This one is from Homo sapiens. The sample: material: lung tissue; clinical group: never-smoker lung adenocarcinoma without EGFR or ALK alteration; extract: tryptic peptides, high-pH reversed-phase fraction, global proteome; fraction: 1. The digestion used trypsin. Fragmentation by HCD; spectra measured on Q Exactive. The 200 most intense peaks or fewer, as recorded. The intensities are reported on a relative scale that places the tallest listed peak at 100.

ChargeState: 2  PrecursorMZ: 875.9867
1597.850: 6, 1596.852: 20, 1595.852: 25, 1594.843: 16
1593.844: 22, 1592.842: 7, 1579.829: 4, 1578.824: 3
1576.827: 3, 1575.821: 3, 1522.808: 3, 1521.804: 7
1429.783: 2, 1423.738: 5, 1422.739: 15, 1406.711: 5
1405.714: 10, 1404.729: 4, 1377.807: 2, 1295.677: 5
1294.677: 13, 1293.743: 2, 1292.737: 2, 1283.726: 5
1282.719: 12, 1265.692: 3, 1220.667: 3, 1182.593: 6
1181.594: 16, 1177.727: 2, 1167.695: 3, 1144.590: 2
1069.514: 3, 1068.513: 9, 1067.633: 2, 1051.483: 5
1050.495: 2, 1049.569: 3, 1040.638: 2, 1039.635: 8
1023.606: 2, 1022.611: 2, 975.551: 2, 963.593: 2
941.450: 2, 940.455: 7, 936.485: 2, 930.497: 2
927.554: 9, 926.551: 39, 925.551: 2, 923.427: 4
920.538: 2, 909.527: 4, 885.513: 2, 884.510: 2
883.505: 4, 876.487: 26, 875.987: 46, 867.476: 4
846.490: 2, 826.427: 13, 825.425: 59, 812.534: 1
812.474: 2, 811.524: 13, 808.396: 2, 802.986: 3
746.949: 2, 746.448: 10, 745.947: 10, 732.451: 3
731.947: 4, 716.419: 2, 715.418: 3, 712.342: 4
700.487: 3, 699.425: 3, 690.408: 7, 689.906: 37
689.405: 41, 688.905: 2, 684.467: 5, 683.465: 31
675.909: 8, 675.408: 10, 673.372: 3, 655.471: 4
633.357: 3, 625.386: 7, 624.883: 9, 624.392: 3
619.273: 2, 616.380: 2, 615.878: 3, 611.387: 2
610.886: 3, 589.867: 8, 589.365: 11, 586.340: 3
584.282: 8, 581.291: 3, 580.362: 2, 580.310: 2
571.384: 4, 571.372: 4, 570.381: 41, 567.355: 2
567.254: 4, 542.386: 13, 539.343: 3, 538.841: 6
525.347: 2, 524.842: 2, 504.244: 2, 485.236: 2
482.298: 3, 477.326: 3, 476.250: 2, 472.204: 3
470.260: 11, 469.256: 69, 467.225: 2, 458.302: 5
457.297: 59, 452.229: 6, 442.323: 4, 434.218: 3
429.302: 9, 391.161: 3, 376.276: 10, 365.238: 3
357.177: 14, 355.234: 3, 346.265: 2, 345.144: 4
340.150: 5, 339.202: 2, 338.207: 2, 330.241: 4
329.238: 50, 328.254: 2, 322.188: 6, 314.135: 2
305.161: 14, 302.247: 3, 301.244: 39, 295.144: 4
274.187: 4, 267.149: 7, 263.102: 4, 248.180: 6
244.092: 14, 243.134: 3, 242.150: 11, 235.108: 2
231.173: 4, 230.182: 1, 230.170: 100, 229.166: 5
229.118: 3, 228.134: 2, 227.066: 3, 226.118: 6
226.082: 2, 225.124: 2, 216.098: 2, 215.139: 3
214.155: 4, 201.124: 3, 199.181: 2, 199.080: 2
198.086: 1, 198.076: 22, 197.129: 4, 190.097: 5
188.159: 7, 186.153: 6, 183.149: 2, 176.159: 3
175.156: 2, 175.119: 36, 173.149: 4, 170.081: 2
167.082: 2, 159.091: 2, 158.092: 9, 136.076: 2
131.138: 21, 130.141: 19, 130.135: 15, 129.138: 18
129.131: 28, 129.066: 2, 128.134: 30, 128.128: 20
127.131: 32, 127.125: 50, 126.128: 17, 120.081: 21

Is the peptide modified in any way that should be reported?
Yes, it bears a TMT 6/10/11-plex tag on the N-terminus.

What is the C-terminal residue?
It is arginine (R).

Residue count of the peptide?
Length: 12 residues.

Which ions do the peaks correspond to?
175.119 (y1); 322.188 (y2); 469.256 (y3); 584.282 (y4); 712.342 (y5); 825.425 (y6); 940.455 (y7); 1068.513 (y8); 1181.594 (y9); 1294.677 (y10); 1422.739 (y11); 329.238 (b1); 457.297 (b2); 570.381 (b3); 683.465 (b4); 811.524 (b5); 926.551 (b6); 1039.635 (b7); 1167.695 (b8); 1282.719 (b9); 1429.783 (b10); 158.092 (y1-NH3); 305.161 (y2-NH3); 452.229 (y3-NH3); 567.254 (y4-NH3); 808.396 (y6-NH3); 923.427 (y7-NH3); 1050.495 (y8-H2O); 1051.483 (y8-NH3); 1404.729 (y11-H2O); 1405.714 (y11-NH3); 909.527 (b6-NH3); 1022.611 (b7-NH3); 1265.692 (b9-NH3); 301.244 (a1); 429.302 (a2); 542.386 (a3); 655.471 (a4); 867.476 (prec-NH3^2); 875.987 (prec^2); 201.124 (internal DL-CO); 214.155 (internal QL-CO); 216.098 (internal QD-CO); 229.118 (internal DL); 235.108 (internal DF-CO); 242.150 (internal QL); 244.092 (internal QD); 263.102 (internal DF); 267.149 (internal FF-CO); 295.144 (internal FF); 355.234 (internal QLL); 357.177 (internal LQD); 391.161 (internal QDF); 470.260 (internal LLQD); 472.204 (internal DLQD); 485.236 (internal QDLQ); 504.244 (internal LQDF); 120.081 (F immonium); 230.170 (cleaved tag); 126.128 (tag reporter); 127.125 (tag reporter); 127.131 (tag reporter); 128.128 (tag reporter); 128.134 (tag reporter); 129.131 (tag reporter); 129.138 (tag reporter); 130.135 (tag reporter); 130.141 (tag reporter); 131.138 (tag reporter); 231.173 (cleaved tag M+1); 302.247 (a1 M+1); 330.241 (b1 M+1); 458.302 (b2 M+1); 571.384 (b3 M+1); 684.467 (b4 M+1); 812.534 (b5 M+1); 826.427 (y6 M+1); 876.487 (prec^2 M+1); 927.554 (b6 M+1); 1023.606 (b7-NH3 M+1); 1040.638 (b7 M+1); 1069.514 (y8 M+1); 1182.593 (y9 M+1); 1283.726 (b9 M+1); 1295.677 (y10 M+1); 1406.711 (y11-NH3 M+1); 1423.738 (y11 M+1)

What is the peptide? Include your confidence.
[TMT6plex]-VQLLQDLQDFFR, confident

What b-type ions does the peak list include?
b1, b2, b3, b4, b5, b6, b7, b8, b9 and b10.

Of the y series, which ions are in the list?
y1, y2, y3, y4, y5, y6, y7, y8, y9, y10 and y11.